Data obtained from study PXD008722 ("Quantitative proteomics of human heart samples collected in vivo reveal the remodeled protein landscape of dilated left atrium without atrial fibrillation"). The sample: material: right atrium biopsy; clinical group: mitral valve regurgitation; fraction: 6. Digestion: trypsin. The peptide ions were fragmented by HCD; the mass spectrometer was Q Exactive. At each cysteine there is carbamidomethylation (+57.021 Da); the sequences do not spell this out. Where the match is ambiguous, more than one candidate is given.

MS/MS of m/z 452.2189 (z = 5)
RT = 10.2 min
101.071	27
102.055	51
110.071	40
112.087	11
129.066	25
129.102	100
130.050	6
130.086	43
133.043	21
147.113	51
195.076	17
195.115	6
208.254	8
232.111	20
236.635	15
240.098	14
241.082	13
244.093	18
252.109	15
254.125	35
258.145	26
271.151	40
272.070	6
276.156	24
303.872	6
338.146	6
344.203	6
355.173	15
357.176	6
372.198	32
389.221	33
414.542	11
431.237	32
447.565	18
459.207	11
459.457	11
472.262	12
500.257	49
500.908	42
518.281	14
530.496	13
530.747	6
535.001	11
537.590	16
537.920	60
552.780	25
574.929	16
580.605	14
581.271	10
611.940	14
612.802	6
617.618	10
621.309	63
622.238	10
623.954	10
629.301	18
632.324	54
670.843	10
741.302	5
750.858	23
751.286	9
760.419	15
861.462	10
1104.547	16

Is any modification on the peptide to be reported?
No modifications to list.

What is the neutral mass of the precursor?
A neutral mass of 2256.058 Da follows from (m/z − 1.00728) × 5.

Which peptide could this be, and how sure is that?
NRTQEQCVHNETKNELEK (prob. 0.99)

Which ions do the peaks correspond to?
y_1-H2O (129.102) | y_10^2 (621.309) | y_5 (632.324) | E immonium (102.055) | y_1 (147.113) | b_4 (500.257) | y_1-NH3 (130.086) | y_12^3 (500.908) | H immonium (110.071) | b_2 (271.151) | b_2-NH3 (254.125) | y_7^2 (431.237) | b_3 (372.198) | Q immonium (101.071) | y_2-H2O (258.145) | y_9^2 (552.780) | y_2 (276.156) | y_12^2 (750.858) | C(cam) immonium (133.043) | y_11^3 (447.565) | int(NE) (244.093) | b_5 (629.301) | y_9 (1104.547) | y_6 (760.419) | int(HN) (252.109) | b_3-NH3 (355.173) | b_14^3 (580.605) | y_4 (518.281) | a_4 (472.262) | y_10^3 (414.542) | R-NH3 immonium (112.087) | y_11^2 (670.843) | y_7 (861.462) | a_3 (344.203) | int(NEL) (357.176)